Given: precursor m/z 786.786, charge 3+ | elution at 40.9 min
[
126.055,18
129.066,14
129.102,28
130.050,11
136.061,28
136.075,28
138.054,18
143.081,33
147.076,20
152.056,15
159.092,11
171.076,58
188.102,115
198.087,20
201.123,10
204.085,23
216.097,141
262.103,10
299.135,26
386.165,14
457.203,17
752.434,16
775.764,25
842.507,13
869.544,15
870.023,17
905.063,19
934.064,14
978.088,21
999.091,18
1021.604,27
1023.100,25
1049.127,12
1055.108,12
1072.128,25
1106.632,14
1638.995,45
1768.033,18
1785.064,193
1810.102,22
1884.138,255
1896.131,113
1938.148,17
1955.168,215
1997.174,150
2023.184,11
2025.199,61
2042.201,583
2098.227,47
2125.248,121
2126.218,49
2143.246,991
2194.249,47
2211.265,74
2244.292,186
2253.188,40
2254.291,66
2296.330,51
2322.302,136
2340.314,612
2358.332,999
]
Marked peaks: y1 +Q 147.076, y2 +D 262.103, y14²⁺ 842.507, y15 +T 1785.064, y16 +V 1884.138, y17 +A 1955.168, y17²⁺ 978.088, y18 +S 2042.201, y18²⁺ 1021.604, y19 +T 2143.246, y19²⁺ 1072.128, y20 +T 2244.292, b2 +NT 216.097, b19²⁺ 1049.127, b20²⁺ +D 1106.632, y1-H2O 129.066, y1-NH3 130.050, y15-NH3 1768.033, y16-NH3²⁺ 934.064, y17-NH3 1938.148, y19-H2O 2125.248, y19-NH3 2126.218, b2-H2O 198.087, b3-H2O 299.135, b4-H2O 386.165, b5-H2O 457.203, b20-H2O 2194.249, a2 188.102, parent 2358.332, internal-VT 201.123
Possible sequences:
#1 NTTSAVTVKSAIRRLKELKDQ (good)
Modified residues: none
Formula: C100H180N32O33
Bonds covered: 9 of 20
Protein match: Large ribosomal subunit protein eL43 (Rpl37a, P61514)
Position in protein: 72-92
Protein's organism: Mus musculus

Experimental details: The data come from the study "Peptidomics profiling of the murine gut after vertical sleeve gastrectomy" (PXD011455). Taxonomy: Mus musculus. Experimental condition: extract: 80% acetonitrile supernatant, HLB solid phase extraction, reduced and alkylated peptides. Measurement was carried out with no protease digestion. Measurements were performed with Q Exactive as the instrument.